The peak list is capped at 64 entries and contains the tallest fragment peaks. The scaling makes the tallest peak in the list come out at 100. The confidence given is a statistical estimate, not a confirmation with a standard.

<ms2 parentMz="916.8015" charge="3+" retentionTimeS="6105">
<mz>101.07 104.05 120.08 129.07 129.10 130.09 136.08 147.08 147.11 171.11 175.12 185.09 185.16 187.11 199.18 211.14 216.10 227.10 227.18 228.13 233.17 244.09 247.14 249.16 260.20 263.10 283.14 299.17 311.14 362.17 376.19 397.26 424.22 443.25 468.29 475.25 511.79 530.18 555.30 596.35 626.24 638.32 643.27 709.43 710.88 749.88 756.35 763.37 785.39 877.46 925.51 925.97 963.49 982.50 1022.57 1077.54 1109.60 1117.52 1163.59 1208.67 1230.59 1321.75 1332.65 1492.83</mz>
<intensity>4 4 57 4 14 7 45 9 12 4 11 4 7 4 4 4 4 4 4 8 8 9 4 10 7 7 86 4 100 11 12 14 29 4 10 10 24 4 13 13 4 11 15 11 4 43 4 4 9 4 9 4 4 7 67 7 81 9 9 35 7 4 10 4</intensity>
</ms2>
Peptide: FYIFDVLDQDGNIVSPSEIQAHLK, very high
Modified residues: none
Calculated monoisotopic mass: 2747.3806 Da
Error: +0.7 ppm
Matched intensity: 77%
Backbone bonds with an ion: 16 of 23
Taxon: Homo sapiens
Order taken from the database: F1-Y2, F4-V6, D8-D10, G11-N12, S17-E18
Peak identities: {"y1 +K": 147.11, "y2 +L": 260.20, "y3 +H": 397.26, "y4 +A": 468.29, "y5 +Q": 596.35, "y6 +I": 709.43, "y8 +SE": 925.51, "y9 +P": 1022.57, "y9²⁺": 511.79, "y10 +S": 1109.60, "y10²⁺": 555.30, "y11 +V": 1208.67, "y12 +I": 1321.75, "y14 +GN": 1492.83, "y17²⁺ +DQD": 925.97, "y18²⁺ +L": 982.50, "b2 +FY": 311.14, "b3 +I": 424.22, "b6 +FDV": 785.39, "y1-H2O": 129.10, "y1-NH3": 130.09, "a2": 283.14, "int SP": 185.09, "int VS": 187.11, "int DQ-CO": 216.10, "int NI": 228.13, "int DQ": 244.09, "int FD": 263.10, "int FDV": 362.17, "int IFD": 376.19, "int IFDV": 475.25, "imm. Q": 101.07, "imm. F": 120.08, "imm. Y": 136.08}

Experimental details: The sample material stems from Homo sapiens. Sample conditions: material: kidney tissue; method: LC-MS/MS, Q Exactive HF. Fragmentation by HCD.